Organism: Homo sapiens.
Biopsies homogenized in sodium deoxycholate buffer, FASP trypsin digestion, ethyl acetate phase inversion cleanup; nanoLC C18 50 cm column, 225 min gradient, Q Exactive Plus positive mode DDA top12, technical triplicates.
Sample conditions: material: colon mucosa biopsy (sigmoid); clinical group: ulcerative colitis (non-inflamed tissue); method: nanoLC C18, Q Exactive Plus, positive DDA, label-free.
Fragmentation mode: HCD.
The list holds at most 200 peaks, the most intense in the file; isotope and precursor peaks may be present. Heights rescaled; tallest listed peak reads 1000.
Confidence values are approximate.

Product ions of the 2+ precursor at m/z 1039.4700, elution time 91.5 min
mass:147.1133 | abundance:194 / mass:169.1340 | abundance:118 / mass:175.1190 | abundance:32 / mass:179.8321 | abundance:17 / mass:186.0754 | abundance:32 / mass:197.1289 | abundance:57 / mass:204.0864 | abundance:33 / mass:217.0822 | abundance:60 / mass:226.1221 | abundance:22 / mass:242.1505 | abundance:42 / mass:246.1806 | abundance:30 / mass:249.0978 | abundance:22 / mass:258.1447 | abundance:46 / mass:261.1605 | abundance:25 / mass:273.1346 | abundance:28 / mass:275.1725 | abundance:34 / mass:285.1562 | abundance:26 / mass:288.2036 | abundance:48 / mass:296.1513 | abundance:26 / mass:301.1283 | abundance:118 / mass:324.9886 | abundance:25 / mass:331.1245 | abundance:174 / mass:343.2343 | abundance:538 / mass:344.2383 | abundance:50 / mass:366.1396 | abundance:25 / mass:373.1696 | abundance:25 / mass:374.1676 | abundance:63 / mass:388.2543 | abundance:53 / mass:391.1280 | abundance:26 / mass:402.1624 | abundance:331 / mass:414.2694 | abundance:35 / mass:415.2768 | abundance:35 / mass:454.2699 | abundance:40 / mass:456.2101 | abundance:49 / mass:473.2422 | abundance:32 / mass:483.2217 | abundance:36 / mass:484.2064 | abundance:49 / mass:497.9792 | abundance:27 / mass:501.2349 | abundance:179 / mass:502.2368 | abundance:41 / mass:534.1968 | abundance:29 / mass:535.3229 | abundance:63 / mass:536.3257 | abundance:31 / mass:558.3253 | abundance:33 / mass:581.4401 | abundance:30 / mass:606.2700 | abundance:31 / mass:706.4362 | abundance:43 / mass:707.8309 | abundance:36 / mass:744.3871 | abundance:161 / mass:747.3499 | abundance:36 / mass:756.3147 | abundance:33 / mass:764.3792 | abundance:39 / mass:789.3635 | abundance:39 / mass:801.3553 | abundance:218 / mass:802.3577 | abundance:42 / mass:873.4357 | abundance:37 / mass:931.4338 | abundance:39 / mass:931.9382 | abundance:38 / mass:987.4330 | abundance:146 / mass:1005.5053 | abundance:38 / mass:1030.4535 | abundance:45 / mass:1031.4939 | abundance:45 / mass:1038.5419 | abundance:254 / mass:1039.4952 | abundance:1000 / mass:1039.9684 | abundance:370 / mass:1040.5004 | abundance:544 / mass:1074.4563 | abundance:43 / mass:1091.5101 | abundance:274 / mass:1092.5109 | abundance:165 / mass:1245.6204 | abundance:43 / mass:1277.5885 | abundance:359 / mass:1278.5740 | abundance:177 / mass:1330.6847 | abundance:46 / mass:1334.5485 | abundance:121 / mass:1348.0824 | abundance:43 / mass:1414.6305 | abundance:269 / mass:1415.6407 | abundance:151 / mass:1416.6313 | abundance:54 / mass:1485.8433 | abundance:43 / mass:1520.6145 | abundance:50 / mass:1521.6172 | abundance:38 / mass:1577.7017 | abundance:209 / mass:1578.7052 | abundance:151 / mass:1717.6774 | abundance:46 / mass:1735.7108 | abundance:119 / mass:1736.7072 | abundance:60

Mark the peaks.
y1+ +K (147.11); y2+ +V (246.18); y3+ +P (343.23); y5+ +SQ (558.33); y7+ +GE (744.39); y8+ +E (873.44); y10+ +SM (1091.51); y11+ +W (1277.59); y12+ +H (1414.63); y12++ (707.83); y13+ +Y (1577.70); y13++ (789.36); y16++ +NAV (931.43); b2+ +TD (217.08); b3+ +N (331.12); b4+ +A (402.16); b5+ +V (501.23); b7+ +YH (801.36); b8+ +W (987.43); b9+ +S (1074.46); b11+ +ME (1334.55); b13+ +GE (1520.61); b15+ +SQ (1735.71); y4-NH3+ (454.27); b5-H2O+ (483.22); b5-NH3+ (484.21); b15-H2O+ (1717.68); a4+ (374.17); precursor-H2O++ (1030.45); PV-CO internal (169.13); PV internal (197.13); YH-CO internal (273.13); NAV internal (285.16); YH internal (301.13); y3+ iso1 (344.24); b5+ iso1 (502.24); b7+ iso1 (802.36); y16++ iso1 (931.94); y10+ iso1 (1092.51); y12+ iso1 (1415.64); b13+ iso1 (1521.62); y13+ iso1 (1578.71); b15+ iso1 (1736.71)

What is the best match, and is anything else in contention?
TDNAVYHWSMEGESQPVK - confident, 99%

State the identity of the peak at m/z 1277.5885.
The signal at m/z 1277.5885 is annotated y11+: the last 11 residues (WSMEGESQPVK), charge 1+.

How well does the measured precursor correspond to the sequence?
The deviation from the calculated m/z of 1039.4678 is +2.1 ppm.